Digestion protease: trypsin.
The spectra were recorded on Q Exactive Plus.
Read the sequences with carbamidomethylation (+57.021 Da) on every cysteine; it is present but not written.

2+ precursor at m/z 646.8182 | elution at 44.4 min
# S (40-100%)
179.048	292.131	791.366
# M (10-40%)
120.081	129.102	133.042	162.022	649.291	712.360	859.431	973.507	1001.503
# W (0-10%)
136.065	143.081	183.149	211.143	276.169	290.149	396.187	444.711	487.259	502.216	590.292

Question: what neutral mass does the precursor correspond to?
Computed: 1291.622 Da. Method: (m/z − 1.00728) × 2.

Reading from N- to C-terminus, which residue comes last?
Cysteine (C).

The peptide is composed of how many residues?
13 residues.

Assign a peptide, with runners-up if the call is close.
AAFKGDSGGPLLC (99%)

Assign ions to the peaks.
imm. F 120.081 | imm. C(cam) 133.042 | b2 143.081 | y1 179.048 | int PL-28 183.149 | int PL 211.143 | int FK 276.169 | b3 290.149 | y2 292.131 | b9^2+ 396.187 | b10^2+ 444.711 | b6 590.292 | b9 791.366 | a11 973.507 | b11 1001.503

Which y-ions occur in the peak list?
y1 and y2.

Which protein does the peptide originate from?
Cathepsin G (CTSG, P08311), residues 195 to 207.

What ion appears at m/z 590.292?
The signal at m/z 590.292 corresponds to b6, namely the first 6 residues (AAFKGD), charge 1+.

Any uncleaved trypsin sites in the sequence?
1, namely after K4.